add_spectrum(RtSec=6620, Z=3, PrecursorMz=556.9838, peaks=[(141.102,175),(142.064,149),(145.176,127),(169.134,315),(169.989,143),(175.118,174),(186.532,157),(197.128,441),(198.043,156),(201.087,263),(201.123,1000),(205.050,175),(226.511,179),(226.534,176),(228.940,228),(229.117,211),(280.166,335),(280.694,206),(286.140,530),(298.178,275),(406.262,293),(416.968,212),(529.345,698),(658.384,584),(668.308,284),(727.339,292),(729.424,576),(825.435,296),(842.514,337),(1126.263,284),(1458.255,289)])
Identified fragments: 169.13 PV-CO internal, 175.12 y(1), 197.13 PV internal, 201.09 AE internal, 201.12 a(2), 229.12 b(2), 280.17 PVT-H2O internal, 286.14 b(3), 298.18 PVT internal, 529.35 y(5), 658.38 y(6), 729.42 y(7), 842.51 y(8)
Proposed peptides:
  DLGMPVTLIAEAVLAR 0.90
Modified residues: none
Elemental formula: C74H129N19O22S
Calculated mass: 1667.9280 Da
Precursor mass error: +0.9 ppm
Share of listed intensity explained: 60%
Bond coverage: 7 of 15
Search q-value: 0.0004
Taxon: Madurella mycetomatis
Neutral mass: 1667.930 Da
Termini: one end was not made by the enzyme

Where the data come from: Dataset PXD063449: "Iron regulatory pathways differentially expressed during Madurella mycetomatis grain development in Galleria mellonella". Sample organism: Madurella mycetomatis. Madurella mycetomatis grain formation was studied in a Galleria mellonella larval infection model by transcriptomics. Recorded for this sample: strain: MM55; material: mycelia; treatment: iron limitation; time: 7 days; medium: iron-deplete yeast nitrogen base with glucose and glutamine, pH 6.5; extract: SDS lysate, FASP tryptic digest. The digestion used trypsin. Fragmentation by HCD; spectra measured on Q Exactive.